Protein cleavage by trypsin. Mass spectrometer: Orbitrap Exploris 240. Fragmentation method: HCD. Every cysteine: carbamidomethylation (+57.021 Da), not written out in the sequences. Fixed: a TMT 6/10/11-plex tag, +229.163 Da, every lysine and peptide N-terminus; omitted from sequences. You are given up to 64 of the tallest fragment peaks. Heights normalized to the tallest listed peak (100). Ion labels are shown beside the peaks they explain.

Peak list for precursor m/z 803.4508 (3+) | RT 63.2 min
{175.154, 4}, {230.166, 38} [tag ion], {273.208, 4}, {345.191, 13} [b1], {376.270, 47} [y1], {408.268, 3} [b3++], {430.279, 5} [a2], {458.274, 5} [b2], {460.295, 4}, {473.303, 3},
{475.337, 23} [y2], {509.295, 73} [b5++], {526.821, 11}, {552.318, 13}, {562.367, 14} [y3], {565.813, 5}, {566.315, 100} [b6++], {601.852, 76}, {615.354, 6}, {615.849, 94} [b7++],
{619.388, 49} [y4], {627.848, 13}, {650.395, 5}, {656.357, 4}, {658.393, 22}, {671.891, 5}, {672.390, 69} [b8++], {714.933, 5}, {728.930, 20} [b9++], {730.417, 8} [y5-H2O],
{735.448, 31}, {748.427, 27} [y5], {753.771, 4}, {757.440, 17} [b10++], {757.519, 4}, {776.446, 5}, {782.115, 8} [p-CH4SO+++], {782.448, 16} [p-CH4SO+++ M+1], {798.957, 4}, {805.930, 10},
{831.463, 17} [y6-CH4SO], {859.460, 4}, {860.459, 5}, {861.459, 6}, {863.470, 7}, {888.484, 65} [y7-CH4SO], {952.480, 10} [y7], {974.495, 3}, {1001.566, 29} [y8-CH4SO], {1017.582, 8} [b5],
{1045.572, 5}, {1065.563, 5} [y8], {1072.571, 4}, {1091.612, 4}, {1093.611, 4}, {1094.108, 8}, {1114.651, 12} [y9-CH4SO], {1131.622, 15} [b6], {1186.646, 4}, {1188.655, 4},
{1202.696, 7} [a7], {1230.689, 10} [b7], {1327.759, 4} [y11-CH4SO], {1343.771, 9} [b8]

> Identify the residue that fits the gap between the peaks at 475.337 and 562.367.
A residue mass of 87.032, that of serine (S), matches the observed gap of 87.030.

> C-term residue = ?
The residue is lysine (K).

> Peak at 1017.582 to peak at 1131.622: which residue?
Subtraction gives 114.040, which matches the residue mass of asparagine (N) (114.043).

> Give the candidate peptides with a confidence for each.
DIKSDNVLLGM[+15.9949]EGSVK
Posterior probability: 99%

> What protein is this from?
Serine/threonine-protein kinase PAK 2 (Pak2, Q8CIN4), residues 368 to 383.

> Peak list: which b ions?
b1, b2, b3, b5, b6, b7, b8, b9 and b10.

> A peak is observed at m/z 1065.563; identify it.
m/z 1065.563, ion y8, the last 8 residues (LGMEGSVK), charge 1+.